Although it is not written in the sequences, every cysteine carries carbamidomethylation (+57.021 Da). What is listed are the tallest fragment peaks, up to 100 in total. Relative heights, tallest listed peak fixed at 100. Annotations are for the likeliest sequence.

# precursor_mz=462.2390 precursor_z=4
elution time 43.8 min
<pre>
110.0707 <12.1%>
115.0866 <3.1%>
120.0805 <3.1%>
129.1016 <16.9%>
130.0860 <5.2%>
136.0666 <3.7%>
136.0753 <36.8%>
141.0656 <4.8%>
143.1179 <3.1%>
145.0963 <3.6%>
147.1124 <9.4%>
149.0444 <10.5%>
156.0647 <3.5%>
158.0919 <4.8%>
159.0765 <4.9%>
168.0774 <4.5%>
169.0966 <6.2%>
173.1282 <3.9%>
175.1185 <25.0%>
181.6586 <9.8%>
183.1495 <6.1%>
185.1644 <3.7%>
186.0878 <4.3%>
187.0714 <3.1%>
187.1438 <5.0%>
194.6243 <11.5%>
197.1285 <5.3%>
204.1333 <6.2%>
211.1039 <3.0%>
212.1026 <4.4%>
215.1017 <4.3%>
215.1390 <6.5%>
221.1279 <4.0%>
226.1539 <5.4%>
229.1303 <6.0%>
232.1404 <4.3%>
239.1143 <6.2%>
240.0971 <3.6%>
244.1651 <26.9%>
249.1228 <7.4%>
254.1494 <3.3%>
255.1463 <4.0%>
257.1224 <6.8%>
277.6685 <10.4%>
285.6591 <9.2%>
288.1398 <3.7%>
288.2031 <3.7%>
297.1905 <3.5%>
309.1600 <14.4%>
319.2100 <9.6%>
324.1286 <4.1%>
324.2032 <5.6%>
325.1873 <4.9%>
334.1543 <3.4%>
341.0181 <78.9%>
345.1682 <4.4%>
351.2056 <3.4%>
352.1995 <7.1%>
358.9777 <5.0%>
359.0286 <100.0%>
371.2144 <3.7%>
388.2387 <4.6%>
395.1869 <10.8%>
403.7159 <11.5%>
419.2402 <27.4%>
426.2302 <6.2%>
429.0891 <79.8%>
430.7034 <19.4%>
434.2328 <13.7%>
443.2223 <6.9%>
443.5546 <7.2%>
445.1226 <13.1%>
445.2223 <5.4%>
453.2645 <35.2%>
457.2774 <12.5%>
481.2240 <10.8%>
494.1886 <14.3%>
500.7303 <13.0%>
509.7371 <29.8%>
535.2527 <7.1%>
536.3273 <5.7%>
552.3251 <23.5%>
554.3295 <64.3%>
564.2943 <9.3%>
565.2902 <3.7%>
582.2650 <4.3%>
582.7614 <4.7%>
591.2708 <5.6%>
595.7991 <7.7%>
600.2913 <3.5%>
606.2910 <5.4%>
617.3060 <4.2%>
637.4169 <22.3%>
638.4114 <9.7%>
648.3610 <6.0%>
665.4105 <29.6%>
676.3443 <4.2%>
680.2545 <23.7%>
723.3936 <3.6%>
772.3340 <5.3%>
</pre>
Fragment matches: Y immonium (136.0753); y10(2+) (509.7371); b7 (665.4105); y1 (175.1185); b6 (552.3251); a7 (637.4169); y8(2+) (430.7034); y5(2+) (309.1600); y10-H2O(2+) (500.7303); y3(2+) (194.6243); y9(2+) (481.2240); y7(2+) (395.1869); y11(2+) (591.2708); b3-NH3 (324.2032); y7-NH3 (772.3340); y3(3+) (130.0860); PGGL internal (325.1873); y1-NH3 (158.0919); y11-NH3(2+) (582.7614); y3 (388.2387); PGG internal (212.1026); y11-H2O(2+) (582.2650); y5 (617.3060); y3-NH3 (371.2144); y5-NH3 (600.2913)
Candidate: ALRPGGLYGTAGDNDGRR
Assignment confidence: 99%
Runners-up: none in contention
Modifications: none; Calculated mass: 1844.9242 Da; Mass error: +1.5 ppm; Protein's organism: Mycobacterium tuberculosis; Precursor neutral mass: 1844.927 Da; Residues whose order the peaks leave open: A1-G6, G12-D13, N14-D15, G16-R17

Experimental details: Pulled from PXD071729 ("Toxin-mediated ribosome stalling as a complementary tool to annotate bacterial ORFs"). This sample is of Mycobacterium tuberculosis H37Rv origin. The proteins had been digested by trypsin. The instrument used was Orbitrap Eclipse.